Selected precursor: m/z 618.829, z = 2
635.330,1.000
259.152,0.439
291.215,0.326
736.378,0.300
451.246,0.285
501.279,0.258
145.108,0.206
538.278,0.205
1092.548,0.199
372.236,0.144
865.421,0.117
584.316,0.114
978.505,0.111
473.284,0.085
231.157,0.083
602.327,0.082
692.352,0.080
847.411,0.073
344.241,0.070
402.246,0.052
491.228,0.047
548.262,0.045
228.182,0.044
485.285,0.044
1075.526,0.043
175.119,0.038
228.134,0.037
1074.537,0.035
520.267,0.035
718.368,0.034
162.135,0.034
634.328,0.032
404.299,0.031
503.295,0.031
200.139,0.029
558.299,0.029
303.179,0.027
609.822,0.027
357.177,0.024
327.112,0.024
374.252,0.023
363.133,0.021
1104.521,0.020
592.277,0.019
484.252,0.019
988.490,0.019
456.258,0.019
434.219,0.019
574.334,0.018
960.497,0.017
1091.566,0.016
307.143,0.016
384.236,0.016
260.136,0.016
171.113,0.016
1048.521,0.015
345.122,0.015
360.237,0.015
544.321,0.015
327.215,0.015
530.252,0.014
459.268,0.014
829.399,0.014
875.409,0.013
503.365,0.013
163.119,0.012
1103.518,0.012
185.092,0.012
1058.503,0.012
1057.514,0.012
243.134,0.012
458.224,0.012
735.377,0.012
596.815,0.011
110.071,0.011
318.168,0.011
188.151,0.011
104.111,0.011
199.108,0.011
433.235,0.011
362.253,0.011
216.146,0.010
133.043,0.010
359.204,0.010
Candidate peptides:
  [iTRAQ4plex]-NLETPSC[Carbamidomethyl]K[iTRAQ4plex] (0.99)
Chemical formula: C46[13C]6H89N13[15N]2O17S
Monoisotopic mass: 1235.6424 Da
Bonds covered: 7 of 7
Protein: Adenylate kinase 2, mitochondrial (Ak2, Q9WTP6)
Position in protein: 86-93
Protein's organism: Mus musculus
Explained peaks: 291.215 (y1) | 451.246 (y2) | 538.278 (y3) | 635.330 (y4) | 318.168 (y4 2+) | 736.378 (y5) | 865.421 (y6) | 978.505 (y7) | 259.152 (b1) | 372.236 (b2) | 501.279 (b3) | 602.327 (b4) | 433.235 (y2-H2O) | 434.219 (y2-NH3) | 520.267 (y3-H2O) | 718.368 (y5-H2O) | 847.411 (y6-H2O) | 960.497 (y7-H2O) | 484.252 (b3-NH3) | 584.316 (b4-H2O) | 231.157 (a1) | 344.241 (a2) | 473.284 (a3) | 574.334 (a4) | 609.822 (precursor-H2O 2+) | 171.113 (internal TP-CO) | 185.092 (internal PS) | 199.108 (internal TP) | 243.134 (internal LE) | 327.112 (internal PSC[Carbamidomethyl]-H2O) | 345.122 (internal PSC[Carbamidomethyl]) | 133.043 (immonium C(cam)) | 145.108 (tag ion)

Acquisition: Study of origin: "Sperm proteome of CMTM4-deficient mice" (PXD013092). This sample is of Mus musculus origin. Recorded for this sample: material: sperm; itraq mix: Cmtm4 knockout and wild type. The protein sample was treated with trypsin for digestion. Source instrument: Q Exactive.